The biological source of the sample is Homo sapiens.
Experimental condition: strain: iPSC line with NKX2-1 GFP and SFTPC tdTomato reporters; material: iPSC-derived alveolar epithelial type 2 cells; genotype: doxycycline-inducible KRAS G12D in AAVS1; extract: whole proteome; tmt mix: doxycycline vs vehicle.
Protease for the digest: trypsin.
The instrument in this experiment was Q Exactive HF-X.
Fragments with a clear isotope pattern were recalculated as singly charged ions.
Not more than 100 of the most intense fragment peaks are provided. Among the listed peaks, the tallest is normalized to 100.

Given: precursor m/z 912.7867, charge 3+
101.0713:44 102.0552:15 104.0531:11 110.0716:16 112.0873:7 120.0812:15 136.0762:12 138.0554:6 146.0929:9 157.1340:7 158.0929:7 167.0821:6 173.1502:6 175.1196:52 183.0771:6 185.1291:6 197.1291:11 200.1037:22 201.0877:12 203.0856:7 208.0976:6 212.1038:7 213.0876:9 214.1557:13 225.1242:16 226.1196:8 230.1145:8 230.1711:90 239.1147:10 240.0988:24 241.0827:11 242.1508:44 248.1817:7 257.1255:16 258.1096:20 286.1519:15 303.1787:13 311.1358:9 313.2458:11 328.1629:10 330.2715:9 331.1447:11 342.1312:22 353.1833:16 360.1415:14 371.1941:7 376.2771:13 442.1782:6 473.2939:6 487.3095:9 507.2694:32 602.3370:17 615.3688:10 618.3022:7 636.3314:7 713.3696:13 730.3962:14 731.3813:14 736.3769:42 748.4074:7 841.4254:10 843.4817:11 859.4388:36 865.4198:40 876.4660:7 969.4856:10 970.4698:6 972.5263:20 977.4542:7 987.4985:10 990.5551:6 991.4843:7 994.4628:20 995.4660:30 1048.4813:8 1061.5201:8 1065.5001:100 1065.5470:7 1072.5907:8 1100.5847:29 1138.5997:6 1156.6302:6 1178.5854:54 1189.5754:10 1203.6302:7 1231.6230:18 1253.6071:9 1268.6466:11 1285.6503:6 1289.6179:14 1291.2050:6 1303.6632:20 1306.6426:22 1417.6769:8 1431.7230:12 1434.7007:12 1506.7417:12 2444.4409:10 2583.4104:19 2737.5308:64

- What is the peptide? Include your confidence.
  #1 LQEDK(tmt)EQMAQQLAEETQGFQR (99%)

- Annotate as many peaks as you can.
  Q immonium at 101.0713 | E immonium at 102.0552 | M immonium at 104.0531 | R-NH3 immonium at 112.0873 | F immonium at 120.0812 | internal LA-CO at 157.1340 | y1-NH3 at 158.0929 | y1 at 175.1196 | internal AE-H2O at 183.0771 | internal LA at 185.1291 | internal AQ at 200.1037 | internal AE at 201.0877 | internal MA at 203.0856 | internal TQ-H2O at 212.1038 | a2 at 214.1557 | b2-NH3 at 225.1242 | internal TQ at 230.1145 | intact tag at 230.1711 | internal QE-H2O at 240.0988 | b2 at 242.1508 | internal QQ at 257.1255 | internal QE at 258.1096 | y2-NH3 at 286.1519 | y2 at 303.1787 | internal AQQ at 328.1629 | internal QMA at 331.1447 | internal EET-H2O at 342.1312 | b3-H2O at 353.1833 | internal EET at 360.1415 | b3 at 371.1941 | internal DK(tmt) at 473.2939 | internal K(tmt)E at 487.3095 | y4 at 507.2694 | internal EDK(tmt) at 602.3370 | internal K(tmt)EQ at 615.3688 | y5-NH3 at 618.3022 | internal QEDK(tmt) at 730.3962 | internal EDK(tmt)E at 731.3813 | y6 at 736.3769 | b5 at 843.4817 | y7 at 865.4198 | b6 at 972.5263 | y8 at 994.4628 | y9-NH3 at 1048.4813 | y9 at 1065.5001 | a7 at 1072.5907 | b7 at 1100.5847 | y10 at 1178.5854 | a8 at 1203.6302 | b8 at 1231.6230 | y11-NH3 at 1289.6179 | y11 at 1306.6426 | y12-NH3 at 1417.6769 | y12 at 1434.7007

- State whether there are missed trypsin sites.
  1: after K5.

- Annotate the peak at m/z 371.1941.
  The ion b3 accounts for m/z 371.1941: the first 3 residues (LQE), charge 1+.

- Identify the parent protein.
  Plectin (PLEC, Q15149), residues 2483 to 2503.

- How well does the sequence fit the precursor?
  The error is -0.2 ppm, given a calculated m/z of 912.7869.